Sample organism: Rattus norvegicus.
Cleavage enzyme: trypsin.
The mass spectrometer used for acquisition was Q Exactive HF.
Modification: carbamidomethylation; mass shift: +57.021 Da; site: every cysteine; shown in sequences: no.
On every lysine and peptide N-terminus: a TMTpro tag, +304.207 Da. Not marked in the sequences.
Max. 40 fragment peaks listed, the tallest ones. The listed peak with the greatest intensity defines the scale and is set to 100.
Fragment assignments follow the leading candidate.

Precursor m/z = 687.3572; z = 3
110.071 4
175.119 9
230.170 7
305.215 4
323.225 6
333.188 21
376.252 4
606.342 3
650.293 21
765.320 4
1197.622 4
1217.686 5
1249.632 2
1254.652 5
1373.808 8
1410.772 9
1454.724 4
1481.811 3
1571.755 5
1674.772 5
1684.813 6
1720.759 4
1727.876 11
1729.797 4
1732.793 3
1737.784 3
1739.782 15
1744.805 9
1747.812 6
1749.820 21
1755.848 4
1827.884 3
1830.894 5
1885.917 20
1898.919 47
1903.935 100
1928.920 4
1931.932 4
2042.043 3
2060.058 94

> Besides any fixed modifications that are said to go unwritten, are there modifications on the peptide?
No modifications to list.

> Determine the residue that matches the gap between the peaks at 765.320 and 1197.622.
The residue matching the gap of 432.302 is lysine (K) with a TMTpro tag, residue mass 432.302.

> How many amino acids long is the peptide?
The peptide is 13 residues long.

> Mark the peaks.
175.119 y1, 333.188 y3, 650.293 y6, 765.320 y7, 1197.622 y8, 1454.724 y10, 1684.813 y12, 376.252 b1, 606.342 b3, 1410.772 b7, 1481.811 b8, 1727.876 b10, 2060.058 p, 305.215 intact tag

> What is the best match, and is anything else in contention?
ATEQEKDAMDSAR (99%)